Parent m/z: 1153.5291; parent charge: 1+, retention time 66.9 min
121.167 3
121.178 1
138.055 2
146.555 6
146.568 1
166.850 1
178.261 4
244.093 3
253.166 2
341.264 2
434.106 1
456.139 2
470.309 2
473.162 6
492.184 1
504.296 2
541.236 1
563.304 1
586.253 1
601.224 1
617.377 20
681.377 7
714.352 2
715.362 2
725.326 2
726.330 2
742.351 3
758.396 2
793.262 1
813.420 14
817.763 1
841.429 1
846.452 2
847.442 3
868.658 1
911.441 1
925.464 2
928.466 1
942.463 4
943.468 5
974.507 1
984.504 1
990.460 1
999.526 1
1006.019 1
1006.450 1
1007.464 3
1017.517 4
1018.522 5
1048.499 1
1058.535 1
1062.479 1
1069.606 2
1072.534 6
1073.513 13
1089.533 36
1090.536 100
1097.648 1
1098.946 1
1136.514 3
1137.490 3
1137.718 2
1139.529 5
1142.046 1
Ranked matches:
1. NENDIRVM[Oxidation]F 90%
Modifications: oxidation on M8
Elemental formula: C48H76N14O17S
Calculated mass: 1152.5234 Da
Matched intensity: 33%
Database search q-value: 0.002
Protein match: CUGBP Elav-like family member 2 (CELF2, O95319)
Protein's organism: Homo sapiens
Order not shown by the fragments: N1-E2, N3-D4, M8-F9
Ions assigned: b2 at 244.093, b4-NH3 at 456.139, b4 at 473.162, y4-CH4SO at 504.296, b5 at 586.253, y5-CH4SO at 617.377, y5 at 681.377, a6 at 714.352, b6-NH3 at 725.326, b6 at 742.351, a7 at 813.420, b7 at 841.429, y7-CH4SO at 846.452, parent-CH4SO at 1089.533, parent-NH3 at 1136.514

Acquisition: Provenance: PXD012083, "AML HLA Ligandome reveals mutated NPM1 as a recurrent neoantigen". organism=Homo sapiens. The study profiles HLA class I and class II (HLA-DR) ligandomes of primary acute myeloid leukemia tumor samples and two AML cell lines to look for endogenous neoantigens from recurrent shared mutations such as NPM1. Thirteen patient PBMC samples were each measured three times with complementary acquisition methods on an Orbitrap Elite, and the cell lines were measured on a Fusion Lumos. Sample details: clinical group: acute myeloid leukemia; extract: HLA-bound peptides (immunoprecipitation). Protease digestion: not performed. The fragments were produced by HCD.